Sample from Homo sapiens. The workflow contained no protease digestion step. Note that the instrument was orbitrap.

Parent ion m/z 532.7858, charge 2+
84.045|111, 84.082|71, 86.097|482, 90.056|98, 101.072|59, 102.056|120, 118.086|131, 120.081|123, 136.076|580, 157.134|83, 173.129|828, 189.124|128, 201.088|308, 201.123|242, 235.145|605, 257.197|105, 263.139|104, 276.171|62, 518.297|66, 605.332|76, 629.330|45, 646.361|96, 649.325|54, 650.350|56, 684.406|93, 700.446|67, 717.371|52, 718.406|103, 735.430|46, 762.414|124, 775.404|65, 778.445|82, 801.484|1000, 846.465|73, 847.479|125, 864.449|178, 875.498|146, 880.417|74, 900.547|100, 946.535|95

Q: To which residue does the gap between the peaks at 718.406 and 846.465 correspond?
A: A difference of 128.059 is observed; it matches glutamine (Q), residue mass 128.059.

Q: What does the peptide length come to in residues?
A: It contains 9 residues.

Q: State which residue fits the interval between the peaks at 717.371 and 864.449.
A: Gap: 147.078 | Match: phenylalanine (F) | Residue mass: 147.068

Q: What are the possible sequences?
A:
- SLFKELQEA, confident

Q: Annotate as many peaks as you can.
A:
  84.045 E-H2O immonium
  84.082 K-NH3 immonium
  86.097 L/I immonium
  90.056 y1+
  101.072 Q immonium
  102.056 E immonium
  120.081 F immonium
  173.129 a2+
  201.088 y2-H2O+
  201.123 b2+
  518.297 int(LFKE)
  605.332 b5+
  717.371 y6+
  718.406 b6+
  846.465 b7+
  864.449 y7+
Another precursor seems to contribute: YVTERIIAV (2+, m/z 532.31): y1+ 118.086, y2+ 189.124, b2+ 263.139, b5+ 649.325, b6+ 762.414, y7+ 801.484, b7+ 875.498, y8+ 900.547, b8+ 946.535